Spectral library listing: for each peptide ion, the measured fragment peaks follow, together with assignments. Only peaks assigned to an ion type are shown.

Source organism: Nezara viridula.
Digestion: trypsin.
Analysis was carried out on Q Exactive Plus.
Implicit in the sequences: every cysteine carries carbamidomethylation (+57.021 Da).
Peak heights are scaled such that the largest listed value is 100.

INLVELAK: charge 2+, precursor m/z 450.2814
72.08 5 imm. V
84.08 2 imm. K-NH3
86.10 100 imm. L/I
129.10 5 y1-H2O
130.09 3 y1-NH3
147.11 7 y1
200.14 6 a2
211.11 6 b2-NH3
213.16 2 internal LV
218.15 5 y2
228.13 20 b2
331.23 6 y3
341.22 3 b3
342.20 4 internal LVE
442.27 3 y4-H2O
460.28 12 y4
559.34 12 y5
672.43 18 y6
769.44 6 y7-NH3
786.47 15 y7
Assignment confidence: high, 99%

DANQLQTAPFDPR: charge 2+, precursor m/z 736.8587
120.08 1 imm. F
159.08 2 a2
175.12 2 y1
187.07 5 b2
243.11 8 internal NQ
272.17 100 y2
301.11 5 b3
412.14 2 b4-NH3
429.17 12 b4
542.26 7 b5
631.32 26 y5
702.36 9 y6
803.40 16 y7
931.46 16 y8
1044.54 7 y9
Assignment confidence: high, 99%

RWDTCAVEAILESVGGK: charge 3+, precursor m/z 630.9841
261.15 20 y3
360.15 11 b5++
360.22 13 y4
445.20 23 b7++
447.26 44 y5
576.30 64 y6
689.38 91 y7
790.34 100 b6
802.46 20 y8
873.50 38 y9
889.39 38 b7
1002.55 44 y10
1018.43 19 b8
1089.47 45 b9
1202.58 18 b10
Assignment confidence: high, 99%